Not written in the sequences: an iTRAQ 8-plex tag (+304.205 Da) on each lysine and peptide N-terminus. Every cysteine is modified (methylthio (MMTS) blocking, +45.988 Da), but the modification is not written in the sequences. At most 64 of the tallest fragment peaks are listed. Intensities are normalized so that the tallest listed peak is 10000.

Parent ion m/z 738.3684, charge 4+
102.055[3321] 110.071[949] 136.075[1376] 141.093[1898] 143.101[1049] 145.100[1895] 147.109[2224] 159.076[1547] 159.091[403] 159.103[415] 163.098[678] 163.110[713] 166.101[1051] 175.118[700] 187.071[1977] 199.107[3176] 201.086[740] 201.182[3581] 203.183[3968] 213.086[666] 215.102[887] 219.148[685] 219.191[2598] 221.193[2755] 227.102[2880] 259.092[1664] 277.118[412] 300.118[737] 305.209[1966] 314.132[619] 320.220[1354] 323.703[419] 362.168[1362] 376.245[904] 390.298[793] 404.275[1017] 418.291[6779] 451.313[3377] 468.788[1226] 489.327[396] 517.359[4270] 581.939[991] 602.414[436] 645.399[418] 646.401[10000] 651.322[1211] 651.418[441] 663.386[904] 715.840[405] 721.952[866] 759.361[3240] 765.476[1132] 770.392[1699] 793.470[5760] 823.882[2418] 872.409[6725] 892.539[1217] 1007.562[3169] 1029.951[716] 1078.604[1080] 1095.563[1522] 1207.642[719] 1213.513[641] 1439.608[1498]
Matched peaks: 646.40 [b3]; 418.29 [b1]; 872.41 [y12++]; 793.47 [b4]; 517.36 [b2]; 451.31 [y1]; 102.06 [imm(E)]; 759.36 [y10++]; 199.11 [int EP-CO]; 1007.56 [b6]; 227.10 [int EP]; 823.88 [y11++]; 187.07 [int DA]; 305.21 [whole tag]; 159.08 [int DA-CO]; 362.17 [int FVD]; 468.79 [y5++]; 892.54 [b5]; 651.32 [y8++]; 765.48 [a4]; 1078.60 [b7]; 581.94 [y12+++]; 215.10 [int VD]; 390.30 [a1]; 201.09 [int AE]; 1207.64 [b8]; 1029.95 [y15++]; 314.13 [int PES]; 651.42 [y3]; 277.12 [int EF]; 715.84 [y9++]
Possible sequences:
#1 LVEFVDAEPESETCDRESLK - 99%
Formula: C112[13C]14H204N30[15N]2O44S2; Monoisotopic mass: 2949.4561 Da; Explained intensity: 64%; Cleavages seen: 15 of 19; Residues whose order the peaks leave open: T13-D15, R16-E17, S18-L19

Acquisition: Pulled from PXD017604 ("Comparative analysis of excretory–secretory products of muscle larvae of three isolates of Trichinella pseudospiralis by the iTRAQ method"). Organism of origin: Trichinella pseudospiralis. ES proteins digested enzymatically, labelled with iTRAQ (113/117 USA, 114/118 AUS, 115/119 RUS), pooled and fractionated; LC-MS/MS on Q Exactive. Sample conditions: material: excretory-secretory products of muscle larvae; time: muscle larva stage; isolates mixed: USA, Australia, Russia (2 channels each). The protein sample was treated with trypsin for digestion. These spectra were measured on Q Exactive.